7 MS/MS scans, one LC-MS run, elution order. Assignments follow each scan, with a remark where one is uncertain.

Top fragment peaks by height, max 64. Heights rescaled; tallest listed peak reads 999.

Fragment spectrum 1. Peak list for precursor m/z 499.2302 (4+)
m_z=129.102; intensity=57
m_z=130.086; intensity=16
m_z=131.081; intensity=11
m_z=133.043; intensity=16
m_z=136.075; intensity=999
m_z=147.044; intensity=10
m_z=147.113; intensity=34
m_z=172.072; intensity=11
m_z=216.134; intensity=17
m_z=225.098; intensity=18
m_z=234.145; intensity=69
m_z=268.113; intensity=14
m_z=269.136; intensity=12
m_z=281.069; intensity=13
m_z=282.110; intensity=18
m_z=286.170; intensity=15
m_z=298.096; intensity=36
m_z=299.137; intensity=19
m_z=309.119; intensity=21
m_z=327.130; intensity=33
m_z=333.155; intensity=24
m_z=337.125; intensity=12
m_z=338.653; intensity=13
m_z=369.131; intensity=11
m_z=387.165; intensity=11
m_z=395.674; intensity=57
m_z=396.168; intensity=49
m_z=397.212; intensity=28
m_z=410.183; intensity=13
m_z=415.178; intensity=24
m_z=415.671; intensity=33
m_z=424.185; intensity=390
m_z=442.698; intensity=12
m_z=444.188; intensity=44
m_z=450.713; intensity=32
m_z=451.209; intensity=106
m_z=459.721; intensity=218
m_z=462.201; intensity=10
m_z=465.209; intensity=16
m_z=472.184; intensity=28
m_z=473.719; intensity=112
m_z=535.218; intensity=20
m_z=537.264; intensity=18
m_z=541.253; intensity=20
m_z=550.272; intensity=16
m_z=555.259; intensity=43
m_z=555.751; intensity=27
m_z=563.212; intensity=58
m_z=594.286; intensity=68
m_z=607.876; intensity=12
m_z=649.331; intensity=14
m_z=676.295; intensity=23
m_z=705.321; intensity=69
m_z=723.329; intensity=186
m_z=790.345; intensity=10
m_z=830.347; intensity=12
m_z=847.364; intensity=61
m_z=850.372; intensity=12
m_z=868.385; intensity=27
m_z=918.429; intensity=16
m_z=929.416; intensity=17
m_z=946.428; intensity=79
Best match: C[Carbamidomethyl]HAGHLNGVYYQGGT[Dehydrated]YSK
Reliability: 0.85
Molecular formula: C88H124N26O26S | Theoretical neutral mass: 1992.8901 Da | Matched intensity: 72% | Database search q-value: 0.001 | From protein: Fibrinogen gamma chain (FGG, P02679)
Identified fragments: 136.08 -> immonium Y, 424.19 -> b8^2+, 473.72 -> b9^2+, 946.43 -> b9, 234.15 -> y2, 705.32 -> y7-17, 594.29 -> y6, 847.36 -> b8, 563.21 -> b5, 395.67 -> b7^2+, 129.10 -> y1-18, 555.26 -> b10^2+, 298.10 -> b2, 147.11 -> y1, 415.67 -> b8-17^2+, 397.21 -> y3, 868.39 -> y8-17, 415.18 -> b8-18^2+, 676.30 -> b6, 535.22 -> a5, 537.26 -> y5, 282.11 -> b5^2+, 929.42 -> b9-17, 216.13 -> y2-18, 918.43 -> a9, 465.21 -> b9-17^2+, 130.09 -> y1-17, 133.04 -> a1, 338.65 -> b6^2+, 269.14 -> y5^2+, 830.35 -> b8-17, 172.07 -> NG internal, 387.17 -> b7-17^2+, 369.13 -> b3, 790.35 -> b7

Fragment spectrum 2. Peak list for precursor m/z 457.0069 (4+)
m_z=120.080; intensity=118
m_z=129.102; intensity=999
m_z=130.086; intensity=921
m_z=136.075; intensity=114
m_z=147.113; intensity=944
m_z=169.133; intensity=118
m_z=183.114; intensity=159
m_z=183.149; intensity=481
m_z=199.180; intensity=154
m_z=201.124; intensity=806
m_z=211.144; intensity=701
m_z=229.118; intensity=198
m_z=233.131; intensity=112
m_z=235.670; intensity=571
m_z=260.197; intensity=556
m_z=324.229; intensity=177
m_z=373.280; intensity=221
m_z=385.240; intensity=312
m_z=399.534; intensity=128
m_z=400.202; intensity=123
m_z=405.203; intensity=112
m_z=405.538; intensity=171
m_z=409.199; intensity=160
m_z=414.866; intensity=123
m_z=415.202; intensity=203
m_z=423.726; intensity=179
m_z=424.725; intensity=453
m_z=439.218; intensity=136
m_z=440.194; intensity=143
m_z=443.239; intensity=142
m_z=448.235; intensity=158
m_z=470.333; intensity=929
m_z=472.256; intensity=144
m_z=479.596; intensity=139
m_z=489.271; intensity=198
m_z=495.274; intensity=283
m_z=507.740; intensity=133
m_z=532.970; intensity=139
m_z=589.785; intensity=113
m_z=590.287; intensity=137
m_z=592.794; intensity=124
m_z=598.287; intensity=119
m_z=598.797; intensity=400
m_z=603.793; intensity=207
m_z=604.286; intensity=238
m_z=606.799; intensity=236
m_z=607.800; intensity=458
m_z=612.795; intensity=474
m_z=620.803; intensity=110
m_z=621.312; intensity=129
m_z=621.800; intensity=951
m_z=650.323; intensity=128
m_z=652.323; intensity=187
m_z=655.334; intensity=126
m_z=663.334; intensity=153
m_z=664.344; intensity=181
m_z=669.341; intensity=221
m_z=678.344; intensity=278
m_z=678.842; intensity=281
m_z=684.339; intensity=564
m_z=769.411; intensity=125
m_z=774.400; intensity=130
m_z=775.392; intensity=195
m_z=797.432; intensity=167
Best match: DLLPSRDRQHLPLIK with an aluminium ion in place of three protons (+23.958 Da); the site is not settled
Reliability: 0.90
From protein: Fibrinogen alpha chain (FGA, P02671)
Identified fragments: 129.10 -> y1-18, 621.80 -> b10^2+, 147.11 -> y1, 470.33 -> y4, 130.09 -> y1-17, 201.12 -> a2, 211.14 -> LP internal, 235.67 -> y4^2+, 260.20 -> y2, 183.15 -> LP-28 internal, 612.80 -> b10-18^2+, 495.27 -> y12^3+, 678.84 -> b11^2+ iso1, 678.34 -> b11^2+, 373.28 -> y3, 669.34 -> b11-18^2+, 229.12 -> b2, 324.23 -> LLP internal, 532.97 -> y13^3+, 774.40 -> b13-18^2+, 414.87 -> b10^3+

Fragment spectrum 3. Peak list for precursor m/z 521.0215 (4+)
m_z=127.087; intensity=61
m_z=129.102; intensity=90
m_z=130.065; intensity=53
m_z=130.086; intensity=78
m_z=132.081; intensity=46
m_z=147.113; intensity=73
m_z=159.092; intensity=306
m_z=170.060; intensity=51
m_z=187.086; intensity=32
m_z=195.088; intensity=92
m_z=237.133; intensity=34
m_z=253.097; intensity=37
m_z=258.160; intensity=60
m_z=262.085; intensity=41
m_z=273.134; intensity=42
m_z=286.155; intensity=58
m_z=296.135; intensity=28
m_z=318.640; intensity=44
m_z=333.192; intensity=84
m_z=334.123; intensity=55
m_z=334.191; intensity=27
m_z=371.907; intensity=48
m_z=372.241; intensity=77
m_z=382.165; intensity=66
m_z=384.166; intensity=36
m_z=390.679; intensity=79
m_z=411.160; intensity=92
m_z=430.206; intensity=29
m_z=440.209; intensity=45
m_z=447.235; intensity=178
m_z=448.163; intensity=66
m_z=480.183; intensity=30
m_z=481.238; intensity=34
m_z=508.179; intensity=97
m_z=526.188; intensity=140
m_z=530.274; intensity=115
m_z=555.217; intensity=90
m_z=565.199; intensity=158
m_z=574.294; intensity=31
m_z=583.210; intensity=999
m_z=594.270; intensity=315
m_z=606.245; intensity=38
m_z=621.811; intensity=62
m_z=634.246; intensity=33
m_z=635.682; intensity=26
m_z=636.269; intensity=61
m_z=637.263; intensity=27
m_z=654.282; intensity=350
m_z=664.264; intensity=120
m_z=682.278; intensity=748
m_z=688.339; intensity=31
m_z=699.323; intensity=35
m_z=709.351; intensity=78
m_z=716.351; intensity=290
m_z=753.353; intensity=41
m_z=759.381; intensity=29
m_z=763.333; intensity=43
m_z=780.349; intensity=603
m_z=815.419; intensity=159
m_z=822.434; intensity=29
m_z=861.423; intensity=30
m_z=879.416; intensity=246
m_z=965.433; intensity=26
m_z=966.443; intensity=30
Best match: VHTIEEIQGLTTAHEQFK
Reliability: 0.85
Molecular formula: C92H145N25O30 | Theoretical neutral mass: 2080.0589 Da | Matched intensity: 7% | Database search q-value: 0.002 | From protein: Alpha-actinin-1 (ACTN1, P12814) | Cleavage: one end was not made by the enzyme
Identified fragments: 129.10 -> y1-18, 130.09 -> y1-17, 709.35 -> b6, 147.11 -> y1, 621.81 -> y11-17^2+, 481.24 -> y8^2+, 237.13 -> b2, 688.34 -> y5, 822.43 -> b7, 759.38 -> y6

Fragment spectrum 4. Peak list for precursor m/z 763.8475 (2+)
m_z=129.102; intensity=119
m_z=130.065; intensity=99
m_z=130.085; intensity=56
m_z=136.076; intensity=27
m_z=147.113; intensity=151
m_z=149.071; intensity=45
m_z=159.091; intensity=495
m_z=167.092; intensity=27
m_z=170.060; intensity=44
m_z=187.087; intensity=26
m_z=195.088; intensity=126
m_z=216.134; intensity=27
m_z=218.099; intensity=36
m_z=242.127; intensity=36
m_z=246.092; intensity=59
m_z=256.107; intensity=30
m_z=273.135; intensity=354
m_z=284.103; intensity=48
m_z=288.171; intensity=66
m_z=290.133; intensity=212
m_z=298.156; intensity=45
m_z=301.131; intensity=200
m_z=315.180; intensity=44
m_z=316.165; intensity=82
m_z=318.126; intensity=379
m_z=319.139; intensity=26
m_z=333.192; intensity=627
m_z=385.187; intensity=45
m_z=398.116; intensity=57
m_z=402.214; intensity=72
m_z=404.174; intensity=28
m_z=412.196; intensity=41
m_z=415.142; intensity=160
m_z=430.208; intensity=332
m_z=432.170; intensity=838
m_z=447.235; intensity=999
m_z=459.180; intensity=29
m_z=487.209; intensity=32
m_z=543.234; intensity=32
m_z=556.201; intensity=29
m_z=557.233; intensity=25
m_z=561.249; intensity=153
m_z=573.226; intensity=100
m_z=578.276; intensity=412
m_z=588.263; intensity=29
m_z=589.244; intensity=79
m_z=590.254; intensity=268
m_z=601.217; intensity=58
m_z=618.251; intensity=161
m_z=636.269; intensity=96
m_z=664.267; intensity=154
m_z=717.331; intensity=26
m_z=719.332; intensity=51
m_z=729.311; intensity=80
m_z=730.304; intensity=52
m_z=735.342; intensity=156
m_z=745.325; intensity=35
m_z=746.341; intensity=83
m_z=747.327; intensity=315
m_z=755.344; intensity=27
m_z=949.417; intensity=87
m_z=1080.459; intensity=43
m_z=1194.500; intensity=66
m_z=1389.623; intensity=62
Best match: HGT[Dehydrated]DDGVVWMNWK
Reliability: 0.35
Competing matches: HGTD[Dehydrated]DGVVWMNWK (0.25); HGTDD[Dehydrated]GVVWMNWK (0.25)
The fragments leave the site open.
From protein: Fibrinogen beta chain (FGB, P02675)
Identified fragments, assuming the first: 447.24 -> y3, 432.17 -> WMN internal, 333.19 -> y2, 159.09 -> immonium W, 578.28 -> y4, 318.13 -> WM internal, 273.14 -> NW-28 internal, 430.21 -> y3-17, 747.33 -> y5-17, 290.13 -> WM-28 internal, 301.13 -> NW internal, 618.25 -> WMNW internal, 664.27 -> b7, 561.25 -> y4-17, 147.11 -> y1, 195.09 -> b2, 129.10 -> y1-18, 636.27 -> a7, 949.42 -> b9, 316.17 -> y2-17, 589.24 -> b11-17^2+, 1194.50 -> b11, 1389.62 -> y12, 246.09 -> MN internal, 130.09 -> y1-17, 315.18 -> y2-18, 1080.46 -> b10, 745.33 -> b8-18, 167.09 -> a2

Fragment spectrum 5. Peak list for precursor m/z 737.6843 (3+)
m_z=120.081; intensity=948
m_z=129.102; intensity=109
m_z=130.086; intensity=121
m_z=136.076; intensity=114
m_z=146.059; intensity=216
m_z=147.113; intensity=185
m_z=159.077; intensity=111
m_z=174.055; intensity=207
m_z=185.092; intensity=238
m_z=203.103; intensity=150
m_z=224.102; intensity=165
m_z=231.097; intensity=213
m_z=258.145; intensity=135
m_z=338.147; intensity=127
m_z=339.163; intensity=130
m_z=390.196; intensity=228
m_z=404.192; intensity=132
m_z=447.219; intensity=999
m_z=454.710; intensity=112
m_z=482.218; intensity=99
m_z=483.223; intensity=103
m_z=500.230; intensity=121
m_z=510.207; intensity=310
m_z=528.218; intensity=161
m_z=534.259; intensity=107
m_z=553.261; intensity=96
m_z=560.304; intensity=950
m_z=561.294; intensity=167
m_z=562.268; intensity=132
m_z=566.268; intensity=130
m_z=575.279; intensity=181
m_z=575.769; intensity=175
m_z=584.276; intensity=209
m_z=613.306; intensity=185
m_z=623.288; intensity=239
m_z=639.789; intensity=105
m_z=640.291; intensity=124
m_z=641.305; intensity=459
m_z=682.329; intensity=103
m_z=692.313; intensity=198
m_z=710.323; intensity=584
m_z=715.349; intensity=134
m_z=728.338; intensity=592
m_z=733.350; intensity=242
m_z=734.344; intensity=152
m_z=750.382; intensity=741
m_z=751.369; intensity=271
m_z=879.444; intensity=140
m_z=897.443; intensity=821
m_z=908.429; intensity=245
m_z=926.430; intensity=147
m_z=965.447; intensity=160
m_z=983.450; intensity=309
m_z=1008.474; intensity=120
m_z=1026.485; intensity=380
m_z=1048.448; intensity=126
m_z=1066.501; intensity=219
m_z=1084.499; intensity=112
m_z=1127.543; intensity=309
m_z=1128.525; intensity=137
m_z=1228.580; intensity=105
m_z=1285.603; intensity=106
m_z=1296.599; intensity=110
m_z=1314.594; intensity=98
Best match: EGFGHLSPTGTTEFW[Trp->Kynurenin]LGNEK
Reliability: 0.90
Molecular formula: C99H143N25O33 | Theoretical neutral mass: 2210.0280 Da | Matched intensity: 78% | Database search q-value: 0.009 | From protein: Fibrinogen gamma chain (FGG, P02679)
Identified fragments: 447.22 -> y4, 560.30 -> y5, 120.08 -> immonium F, 897.44 -> y7, 750.38 -> y6, 728.34 -> b7, 710.32 -> b7-18, 641.31 -> b6, 1026.49 -> y8, 510.21 -> b5-18, 1127.54 -> y9, 983.45 -> b10, 908.43 -> b9-18, 733.35 -> y6-17, 623.29 -> b6-18, 185.09 -> SP internal, 390.20 -> y3, 1066.50 -> b11-18, 231.10 -> TE internal, 584.28 -> b12-18^2+, 613.31 -> a6, 147.11 -> y1, 528.22 -> b5, 965.45 -> b10-18, 203.10 -> TT internal, 926.43 -> b9, 879.44 -> y7-18, 258.15 -> y2-18, 404.19 -> b8-18^2+, 338.15 -> FW[Trp->Kynurenin] internal, 130.09 -> y1-17, 1008.47 -> y8-18, 454.71 -> b9-18^2+, 1084.50 -> b11, 159.08 -> a2, 1296.60 -> b13-18, 129.10 -> y1-18, 1285.60 -> y11, 1228.58 -> y10, 483.22 -> b10-18^2+, 1314.59 -> b13

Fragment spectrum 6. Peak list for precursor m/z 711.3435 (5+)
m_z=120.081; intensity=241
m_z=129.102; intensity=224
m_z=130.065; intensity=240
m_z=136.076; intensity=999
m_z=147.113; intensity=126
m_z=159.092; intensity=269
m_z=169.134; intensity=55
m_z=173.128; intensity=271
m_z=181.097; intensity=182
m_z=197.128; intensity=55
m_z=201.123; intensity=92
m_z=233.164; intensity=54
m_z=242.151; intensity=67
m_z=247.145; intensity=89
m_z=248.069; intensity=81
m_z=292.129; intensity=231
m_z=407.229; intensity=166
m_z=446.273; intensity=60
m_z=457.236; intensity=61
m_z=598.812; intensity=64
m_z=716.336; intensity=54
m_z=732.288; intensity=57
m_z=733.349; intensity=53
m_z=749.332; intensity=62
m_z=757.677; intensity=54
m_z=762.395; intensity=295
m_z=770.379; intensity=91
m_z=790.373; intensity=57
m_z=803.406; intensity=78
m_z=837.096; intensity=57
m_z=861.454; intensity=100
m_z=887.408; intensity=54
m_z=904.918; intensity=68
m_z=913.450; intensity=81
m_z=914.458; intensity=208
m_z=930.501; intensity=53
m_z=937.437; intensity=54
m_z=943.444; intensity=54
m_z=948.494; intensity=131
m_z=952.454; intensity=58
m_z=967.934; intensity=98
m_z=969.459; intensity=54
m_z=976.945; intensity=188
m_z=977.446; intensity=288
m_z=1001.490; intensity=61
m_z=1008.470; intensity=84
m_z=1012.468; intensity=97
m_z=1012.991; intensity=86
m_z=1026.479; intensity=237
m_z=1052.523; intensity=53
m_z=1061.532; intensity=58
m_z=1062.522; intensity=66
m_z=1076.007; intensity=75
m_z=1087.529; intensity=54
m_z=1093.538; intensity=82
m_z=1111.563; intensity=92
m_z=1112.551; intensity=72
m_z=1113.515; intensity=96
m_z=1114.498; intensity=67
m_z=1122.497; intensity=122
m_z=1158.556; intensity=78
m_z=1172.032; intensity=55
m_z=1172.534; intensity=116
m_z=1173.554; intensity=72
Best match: YQPQPHPQPPPYGHC[Carbamidomethyl]VTDSGVVYSVGMQWLK
Reliability: 0.90
Molecular formula: C162H234N42O45S2 | Theoretical neutral mass: 3551.6755 Da | Matched intensity: 36% | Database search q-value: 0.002 | From protein: Fibronectin (FN1, P02751) | Cleavage: one end was not made by the enzyme
Identified fragments: 136.08 -> immonium Y, 762.40 -> y6, 159.09 -> immonium W, 292.13 -> b2, 129.10 -> y1-18, 948.49 -> y8, 147.11 -> y1, 1122.50 -> b20^2+, 1172.53 -> b21^2+ iso1, 1111.56 -> y9, 1093.54 -> y9-18, 446.27 -> y3, 1172.03 -> b21^2+

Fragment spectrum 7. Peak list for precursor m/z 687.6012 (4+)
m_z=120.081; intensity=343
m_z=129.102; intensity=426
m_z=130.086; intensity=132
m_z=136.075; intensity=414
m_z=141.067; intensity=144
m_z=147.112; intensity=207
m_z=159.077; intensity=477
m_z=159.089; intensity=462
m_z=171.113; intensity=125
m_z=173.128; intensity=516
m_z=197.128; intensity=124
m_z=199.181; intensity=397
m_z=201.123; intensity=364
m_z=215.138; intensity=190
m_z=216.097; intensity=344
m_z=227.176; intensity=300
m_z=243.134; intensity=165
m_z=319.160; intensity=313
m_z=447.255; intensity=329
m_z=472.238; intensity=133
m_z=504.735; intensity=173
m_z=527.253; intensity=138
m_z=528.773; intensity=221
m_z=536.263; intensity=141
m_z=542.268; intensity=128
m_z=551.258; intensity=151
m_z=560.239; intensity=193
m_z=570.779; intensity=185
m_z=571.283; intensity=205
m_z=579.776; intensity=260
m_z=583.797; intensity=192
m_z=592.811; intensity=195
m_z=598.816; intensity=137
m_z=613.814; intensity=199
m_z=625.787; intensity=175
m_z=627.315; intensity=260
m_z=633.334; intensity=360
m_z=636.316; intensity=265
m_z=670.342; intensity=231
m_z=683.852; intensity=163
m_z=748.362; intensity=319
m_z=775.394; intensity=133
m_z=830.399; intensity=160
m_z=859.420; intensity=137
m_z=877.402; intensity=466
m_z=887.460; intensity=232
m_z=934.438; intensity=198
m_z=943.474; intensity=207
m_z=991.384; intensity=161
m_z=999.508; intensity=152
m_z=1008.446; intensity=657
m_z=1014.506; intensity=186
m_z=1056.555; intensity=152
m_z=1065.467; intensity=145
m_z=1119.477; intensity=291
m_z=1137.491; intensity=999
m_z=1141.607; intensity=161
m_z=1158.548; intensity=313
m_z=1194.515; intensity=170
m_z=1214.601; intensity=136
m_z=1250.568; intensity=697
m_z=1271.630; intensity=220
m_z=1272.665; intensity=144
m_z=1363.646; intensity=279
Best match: ISQLTRMGPTE[Carbamidomethyl]LLIEMEDWKGDK
Reliability: 0.40
Competing matches: ISQLTRM[Carbamidomethyl]GPTELLIEMEDWKGDK (0.10)
The fragments leave the site open.
Identified fragments, assuming the first: 1137.49 -> y9, 1250.57 -> y10, 1008.45 -> y8, 173.13 -> a2, 877.40 -> y7, 159.09 -> immonium W, 129.10 -> y1-18, 199.18 -> LL-28 internal, 201.12 -> b2, 633.33 -> y5, 216.10 -> SQ internal, 447.26 -> y4, 748.36 -> y6, 319.16 -> y3, 227.18 -> LL internal, 1119.48 -> y9-18, 1363.65 -> y11, 636.32 -> b11^2+, 627.32 -> b11-18^2+, 1271.63 -> b11, 147.11 -> y1, 560.24 -> y9-18^2+, 215.14 -> LT internal, 625.79 -> y10^2+, 243.13 -> IE internal, 683.85 -> b12-18^2+, 130.09 -> y1-17, 197.13 -> LT-18 internal

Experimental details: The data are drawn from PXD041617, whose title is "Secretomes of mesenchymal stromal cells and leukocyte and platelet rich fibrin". Biological source: Homo sapiens. The sample: material: L-PRF conditioned medium; extract: conditioned medium, 3 kDa ultrafiltration. Enzyme: trypsin. Instrument and fragmentation method: LTQ Orbitrap Elite, HCD.